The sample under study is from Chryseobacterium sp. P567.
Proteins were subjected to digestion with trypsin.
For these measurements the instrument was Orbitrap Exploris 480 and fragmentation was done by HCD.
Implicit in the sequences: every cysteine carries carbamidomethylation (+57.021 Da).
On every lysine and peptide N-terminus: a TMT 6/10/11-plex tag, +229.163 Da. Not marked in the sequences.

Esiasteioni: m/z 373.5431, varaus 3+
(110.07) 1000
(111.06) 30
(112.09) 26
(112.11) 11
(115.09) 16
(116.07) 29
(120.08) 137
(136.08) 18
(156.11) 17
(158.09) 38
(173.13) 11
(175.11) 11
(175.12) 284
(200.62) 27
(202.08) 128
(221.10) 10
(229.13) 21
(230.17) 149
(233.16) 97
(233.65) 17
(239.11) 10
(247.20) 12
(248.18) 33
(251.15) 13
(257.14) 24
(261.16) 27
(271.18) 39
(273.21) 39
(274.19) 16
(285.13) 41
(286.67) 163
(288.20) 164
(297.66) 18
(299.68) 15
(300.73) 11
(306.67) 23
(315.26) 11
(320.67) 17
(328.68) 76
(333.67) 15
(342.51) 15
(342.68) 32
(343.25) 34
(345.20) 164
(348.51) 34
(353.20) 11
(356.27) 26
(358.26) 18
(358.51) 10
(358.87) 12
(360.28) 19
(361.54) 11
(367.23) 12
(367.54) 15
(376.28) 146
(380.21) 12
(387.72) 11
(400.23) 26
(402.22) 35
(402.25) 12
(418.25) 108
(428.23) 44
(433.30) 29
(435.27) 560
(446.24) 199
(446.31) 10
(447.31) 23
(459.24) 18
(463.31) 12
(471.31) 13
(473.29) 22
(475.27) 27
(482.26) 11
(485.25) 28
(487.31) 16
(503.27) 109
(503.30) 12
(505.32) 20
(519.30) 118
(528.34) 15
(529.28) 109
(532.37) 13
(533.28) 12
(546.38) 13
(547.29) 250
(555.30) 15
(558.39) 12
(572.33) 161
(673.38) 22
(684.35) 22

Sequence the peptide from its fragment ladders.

A precursor at m/z 373.5431 with charge 3+ means a neutral mass of 1117.607 Da.

In the y series, reading runs from the C-terminus and begins at water plus a proton (19.018):
y1 175.12: +156.10 = R
y2 288.20: +113.08 = L/I
y3 435.27: +147.07 = F
y4 572.33: +137.06 = H
y5 673.38: +101.05 = T
Remaining mass between the last y ion and MH+: 445.23 = tentatively D + T, or E + S, after taking off the terminal +229.16, order unknown

Series: b; read from: N-terminus; start: a proton (1.007):
b1 345.20: +344.19 = D with the terminal +229.16
b2 446.24: +101.04 = T
b3 547.29: +101.05 = T
b4 684.35: +137.06 = H
Step from the last b ion to MH+ less water: 416.25 = residues not identified by this step

The sequence assigned to this spectrum is DTTHFIR, and its computed mass is 1117.608 Da. The steps do not tell L from I, so the letters chosen there are not shown by the ladders.

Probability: 0.99
Matched peaks:
ion	m/z
imm H	110.07
y3	435.27
y1	175.12
b3	547.29
b2	446.24
y2	288.20
b1	345.20
y4^2	286.67
y4	572.33
cleaved tag	230.17
imm F	120.08
a3	519.30
b3-18	529.28
a2	418.25
internal FI-28	233.16
y5-17^2	328.68
b2-18	428.23
internal HF	285.13
y2-17	271.18
y1-17	158.09
b4^2	342.68
internal FI	261.16
imm R-17	112.09
internal HF-28	257.14
y5	673.38
b4	684.35
b4-18^2	333.67
parent-18^3	367.54
y4-17	555.30
y6^2	387.72
internal TH-18	221.10
internal TH	239.11